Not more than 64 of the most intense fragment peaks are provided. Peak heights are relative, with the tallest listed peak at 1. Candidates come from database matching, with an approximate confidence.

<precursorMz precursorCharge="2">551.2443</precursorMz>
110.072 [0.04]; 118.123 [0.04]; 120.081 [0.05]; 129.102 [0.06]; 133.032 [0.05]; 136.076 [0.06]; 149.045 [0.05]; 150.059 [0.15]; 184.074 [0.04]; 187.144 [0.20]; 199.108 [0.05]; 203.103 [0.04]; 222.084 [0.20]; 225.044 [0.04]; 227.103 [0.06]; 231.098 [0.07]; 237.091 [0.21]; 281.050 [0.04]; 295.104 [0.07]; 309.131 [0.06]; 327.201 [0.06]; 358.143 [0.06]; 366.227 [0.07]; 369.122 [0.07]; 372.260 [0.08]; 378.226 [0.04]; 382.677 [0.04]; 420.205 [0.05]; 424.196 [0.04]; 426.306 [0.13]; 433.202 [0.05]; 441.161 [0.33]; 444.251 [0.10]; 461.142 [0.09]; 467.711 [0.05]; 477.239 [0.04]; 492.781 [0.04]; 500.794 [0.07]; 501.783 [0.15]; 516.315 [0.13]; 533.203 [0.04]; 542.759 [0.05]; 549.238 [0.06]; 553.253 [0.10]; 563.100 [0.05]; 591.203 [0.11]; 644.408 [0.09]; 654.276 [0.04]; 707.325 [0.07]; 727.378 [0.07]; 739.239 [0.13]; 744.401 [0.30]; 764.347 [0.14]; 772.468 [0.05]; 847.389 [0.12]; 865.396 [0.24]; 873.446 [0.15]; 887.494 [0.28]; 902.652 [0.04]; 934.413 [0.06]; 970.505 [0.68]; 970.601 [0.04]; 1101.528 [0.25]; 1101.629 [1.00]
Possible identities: {"FPHGNPGGTSM": "firm, 99%"}
PTMs: none; Chemical formula: C47H68N14O15S; Backbone bonds with an ion: 5 of 10; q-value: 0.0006; From protein: Zinc finger MIZ domain-containing protein 1 (ZMIZ1, Q9ULJ6); Protein positions: 901-911; Organism: Homo sapiens; Order taken from the database: F1-N5, P6-G7
Annotation: 110.072 (H immonium), 120.081 (F immonium), 150.059 (y1), 237.091 (y2), 382.677 (b8(2+)), 424.196 (b9-H2O(2+)), 433.202 (b9(2+)), 467.711 (b10-H2O(2+)), 549.238 (y6), 553.253 (b5), 707.325 (b7), 764.347 (b8), 847.389 (b9-H2O), 865.396 (b9), 934.413 (b10-H2O)

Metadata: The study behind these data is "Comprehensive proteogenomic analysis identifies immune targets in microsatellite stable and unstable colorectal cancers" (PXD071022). This sample is of Homo sapiens origin. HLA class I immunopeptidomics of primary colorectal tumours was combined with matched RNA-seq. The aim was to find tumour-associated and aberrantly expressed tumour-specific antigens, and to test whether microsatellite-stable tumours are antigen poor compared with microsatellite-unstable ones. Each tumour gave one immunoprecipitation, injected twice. Sample conditions: material: primary tumor tissue (rectum); clinical group: rectum adenocarcinoma; extract: HLA class I peptides (W6/32 immunoprecipitation). The experiment did not involve protease digestion of the sample. Note that the instrument was Orbitrap Ascend.